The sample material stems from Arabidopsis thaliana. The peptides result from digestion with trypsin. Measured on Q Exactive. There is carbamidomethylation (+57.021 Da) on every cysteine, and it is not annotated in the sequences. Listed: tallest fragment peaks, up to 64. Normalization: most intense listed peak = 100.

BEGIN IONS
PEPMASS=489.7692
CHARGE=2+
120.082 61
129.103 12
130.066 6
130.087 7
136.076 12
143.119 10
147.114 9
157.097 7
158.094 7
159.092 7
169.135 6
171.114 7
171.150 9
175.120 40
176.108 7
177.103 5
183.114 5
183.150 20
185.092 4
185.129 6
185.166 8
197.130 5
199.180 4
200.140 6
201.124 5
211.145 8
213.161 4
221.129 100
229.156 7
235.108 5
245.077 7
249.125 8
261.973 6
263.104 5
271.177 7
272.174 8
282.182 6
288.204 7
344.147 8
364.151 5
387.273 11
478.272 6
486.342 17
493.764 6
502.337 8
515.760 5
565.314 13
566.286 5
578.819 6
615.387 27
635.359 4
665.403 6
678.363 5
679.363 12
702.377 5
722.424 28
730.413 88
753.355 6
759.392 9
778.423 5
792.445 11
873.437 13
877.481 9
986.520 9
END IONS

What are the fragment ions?
175.120 -> y1+ +R, 288.204 -> y2+ +L, 387.273 -> y3+ +V, 486.342 -> y4+ +V, 615.387 -> y5+ +E, 730.413 -> y6+ +D, 877.481 -> y7+ +F, 249.125 -> b2+ +TF, 364.151 -> b3+ +D, 158.094 -> y1-NH3+, 271.177 -> y2-NH3+, 221.129 -> a2+, 185.166 -> VL-CO internal, 213.161 -> VL internal, 235.108 -> FD-CO internal, 245.077 -> DE internal, 263.104 -> FD internal, 344.147 -> DEV internal, 120.082 -> immonium F

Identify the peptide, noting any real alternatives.
TFDEVVLR
Reliability: very high, 99%

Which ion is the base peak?
At m/z 221.129: a2+, corresponding to the first 2 residues (TF), charge 1+, minus CO.

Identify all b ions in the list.
b2 and b3.

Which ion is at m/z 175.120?
m/z 175.120 is labelled y1+, which refers to the last residue (R), charge 1+.

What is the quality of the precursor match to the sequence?
Calc. m/z 489.7664, error +5.8 ppm.